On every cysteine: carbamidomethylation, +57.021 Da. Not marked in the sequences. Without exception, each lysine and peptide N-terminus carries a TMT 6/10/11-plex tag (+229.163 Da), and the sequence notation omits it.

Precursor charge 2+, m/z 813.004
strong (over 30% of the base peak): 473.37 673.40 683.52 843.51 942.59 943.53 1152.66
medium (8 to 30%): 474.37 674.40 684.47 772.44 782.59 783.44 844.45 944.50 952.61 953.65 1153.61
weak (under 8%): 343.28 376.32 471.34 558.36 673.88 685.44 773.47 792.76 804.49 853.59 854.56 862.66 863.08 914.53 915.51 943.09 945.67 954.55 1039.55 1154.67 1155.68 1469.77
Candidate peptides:
  LQSDVAVPIPK (99%)
Modified residues: only the fixed ones; Chemical formula: C69[13C]8H131N15[15N]2O20; Calculated monoisotopic mass: 1623.9965 Da; Matched intensity: 81%; Bonds covered: 10 of 10; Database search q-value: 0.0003; Protein's organism: Bos taurus; Measured neutral mass: 1623.993 Da
What each peak is: [(376.32, "y(1)"), (473.37, "y(2)"), (683.52, "y(4)"), (782.59, "y(5)"), (853.59, "y(6)"), (952.61, "y(7)"), (343.28, "b(1)"), (471.34, "b(2)"), (558.36, "b(3)"), (673.40, "b(4)"), (772.44, "b(5)"), (843.51, "b(6)"), (942.59, "b(7)"), (1039.55, "b(8)"), (1152.66, "b(9)"), (914.53, "a(7)"), (474.37, "y(2)+i"), (684.47, "y(4)+i"), (773.47, "b(5)+i"), (783.44, "y(5)+i"), (844.45, "b(6)+i"), (854.56, "y(6)+i"), (953.65, "y(7)+i"), (1153.61, "b(9)+i")]

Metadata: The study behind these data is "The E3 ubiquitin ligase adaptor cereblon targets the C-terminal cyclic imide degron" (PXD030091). Species listed for the study: Homo sapiens and Bos taurus. The study maps C-terminal cyclic imide post-translational modifications in proteins and tests whether the E3 ligase adaptor cereblon recognises them as degrons. Proteomes of tissues (red blood cells, bovine lens) and human cell lines were profiled by TMT-labelled quantitative proteomics to see how cereblon regulates these modifications globally. The sample: material: eye lens; extract: tryptic peptides, high-pH reversed-phase fraction; fraction: 4. Digestion enzyme: trypsin. Instrument used: Orbitrap Fusion Lumos. Fragmentation used: CID. Fragment m/z values are accurate only to about 0.5.